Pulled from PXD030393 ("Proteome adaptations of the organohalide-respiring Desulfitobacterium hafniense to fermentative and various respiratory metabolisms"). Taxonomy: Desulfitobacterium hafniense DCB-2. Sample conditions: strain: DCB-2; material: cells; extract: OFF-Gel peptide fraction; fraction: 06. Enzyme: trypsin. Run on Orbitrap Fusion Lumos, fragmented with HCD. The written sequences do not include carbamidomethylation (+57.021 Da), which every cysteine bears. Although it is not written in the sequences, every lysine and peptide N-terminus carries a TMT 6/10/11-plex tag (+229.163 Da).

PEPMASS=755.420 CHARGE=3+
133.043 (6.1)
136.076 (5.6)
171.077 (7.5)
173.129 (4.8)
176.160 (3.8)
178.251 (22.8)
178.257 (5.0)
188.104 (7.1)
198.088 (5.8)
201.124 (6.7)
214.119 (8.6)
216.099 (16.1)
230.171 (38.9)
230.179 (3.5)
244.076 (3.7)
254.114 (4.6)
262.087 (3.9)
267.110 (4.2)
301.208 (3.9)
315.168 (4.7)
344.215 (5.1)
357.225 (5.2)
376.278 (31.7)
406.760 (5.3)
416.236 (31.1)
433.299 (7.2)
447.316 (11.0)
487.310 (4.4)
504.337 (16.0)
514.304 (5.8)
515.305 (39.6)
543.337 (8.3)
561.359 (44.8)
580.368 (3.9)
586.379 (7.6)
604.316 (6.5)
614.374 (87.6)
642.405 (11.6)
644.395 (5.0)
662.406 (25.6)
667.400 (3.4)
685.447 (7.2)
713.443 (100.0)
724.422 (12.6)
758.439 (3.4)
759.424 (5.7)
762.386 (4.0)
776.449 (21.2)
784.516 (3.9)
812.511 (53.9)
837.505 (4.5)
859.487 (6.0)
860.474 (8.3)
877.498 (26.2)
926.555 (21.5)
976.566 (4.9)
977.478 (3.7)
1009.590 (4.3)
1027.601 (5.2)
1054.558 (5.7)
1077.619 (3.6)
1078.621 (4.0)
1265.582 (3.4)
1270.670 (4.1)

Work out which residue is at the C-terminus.
K, lysine.

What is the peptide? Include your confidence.
ADVVVVNTCTVTNTGGAK 99%

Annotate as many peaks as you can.
713.443: b5
614.374: b4
812.511: b6
561.359: y4
515.305: b3
230.171: tag ion
376.278: y1
416.236: b2
877.498: y7
662.406: y5
926.555: b7
776.449: y6
216.099: internal-NT
504.337: y3
447.316: y2
214.119: internal-VN
860.474: y7-NH3
586.379: a4
685.447: a5
188.104: internal-NT-CO
201.124: internal-TV
133.043: immonium C(cam)
859.487: y7-H2O
198.088: internal-NT-H2O
759.424: y6-NH3
1027.601: b8
644.395: y5-H2O
976.566: y8
173.129: internal-TV-CO
315.168: internal-VNT
487.310: a3
1009.590: b8-H2O
1270.670: b10-H2O
1078.621: y9 13C
262.087: internal-TC
784.516: a6
301.208: b1
244.076: internal-TC-H2O
1077.619: y9
758.439: y6-H2O

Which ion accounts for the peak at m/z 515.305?
m/z 515.305: b3, the first 3 residues (ADV), charge 1+.